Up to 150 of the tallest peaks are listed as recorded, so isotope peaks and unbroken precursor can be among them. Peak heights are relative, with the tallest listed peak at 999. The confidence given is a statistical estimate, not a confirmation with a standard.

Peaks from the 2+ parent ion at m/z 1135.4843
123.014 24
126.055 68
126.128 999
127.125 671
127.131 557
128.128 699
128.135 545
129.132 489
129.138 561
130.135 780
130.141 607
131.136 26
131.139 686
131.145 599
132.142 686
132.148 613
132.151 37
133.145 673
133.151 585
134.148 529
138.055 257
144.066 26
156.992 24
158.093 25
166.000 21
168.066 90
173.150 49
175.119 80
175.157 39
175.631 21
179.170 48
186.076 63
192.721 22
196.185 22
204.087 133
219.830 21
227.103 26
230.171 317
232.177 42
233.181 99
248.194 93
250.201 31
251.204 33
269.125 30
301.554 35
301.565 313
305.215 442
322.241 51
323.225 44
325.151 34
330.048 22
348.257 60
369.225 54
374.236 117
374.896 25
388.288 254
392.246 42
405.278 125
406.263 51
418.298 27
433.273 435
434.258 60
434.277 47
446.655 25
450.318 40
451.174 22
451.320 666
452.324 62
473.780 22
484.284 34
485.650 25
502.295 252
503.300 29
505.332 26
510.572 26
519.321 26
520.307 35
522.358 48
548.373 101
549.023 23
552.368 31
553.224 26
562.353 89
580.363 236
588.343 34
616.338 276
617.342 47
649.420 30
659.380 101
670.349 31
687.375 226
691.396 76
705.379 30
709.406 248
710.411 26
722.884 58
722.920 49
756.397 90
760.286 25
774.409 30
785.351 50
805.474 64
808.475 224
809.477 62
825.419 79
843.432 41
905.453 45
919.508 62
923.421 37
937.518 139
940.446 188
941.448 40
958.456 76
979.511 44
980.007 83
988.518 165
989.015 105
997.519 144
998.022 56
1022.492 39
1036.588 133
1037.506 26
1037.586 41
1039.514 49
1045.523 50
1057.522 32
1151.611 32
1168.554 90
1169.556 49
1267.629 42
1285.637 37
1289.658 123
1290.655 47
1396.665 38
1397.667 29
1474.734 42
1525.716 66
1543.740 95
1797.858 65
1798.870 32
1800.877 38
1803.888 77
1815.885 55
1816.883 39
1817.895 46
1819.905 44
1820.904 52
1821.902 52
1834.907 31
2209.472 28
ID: [TMTpro]-QS[Phospho]NAS[Phospho]S[Phospho]DVEVEEK[TMTpro] (75%)
Observed mass: 2268.954 Da
What each peak is:
mz,ion
451.320,y1 +K[TMTpro]
580.363,y2 +E
709.406,y3 +E
808.475,y4 +V
937.518,y5 +E
1036.588,y6 +V
1151.611,y7 +D
433.273,b1 +[TMTpro]-Q
785.351,b4 +S[Phospho]NA
562.353,y2-H2O
691.396,y3-H2O
919.508,y5-H2O
502.295,b2-H3PO4
616.338,b3-H3PO4
687.375,b4-H3PO4
405.278,a1
305.215,cleaved tag
126.128,reporter ion
127.125,reporter ion
127.131,reporter ion
128.128,reporter ion
128.135,reporter ion
129.132,reporter ion
129.138,reporter ion
130.135,reporter ion
130.141,reporter ion
131.136,reporter ion
131.139,reporter ion
131.145,reporter ion
132.142,reporter ion
132.148,reporter ion
132.151,reporter ion
133.145,reporter ion
133.151,reporter ion
134.148,reporter ion
434.277,b1 13C
452.324,y1 13C
503.300,b2-H3PO4 13C
617.342,b3-H3PO4 13C
710.411,y3 13C
809.477,y4 13C
1037.586,y6 13C

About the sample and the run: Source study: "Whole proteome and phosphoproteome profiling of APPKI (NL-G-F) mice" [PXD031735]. This one is from Mus musculus. Experimental condition: material: brain. Digestion of the proteins employed trypsin. The instrument was Q Exactive HF, and the fragmentation method was HCD.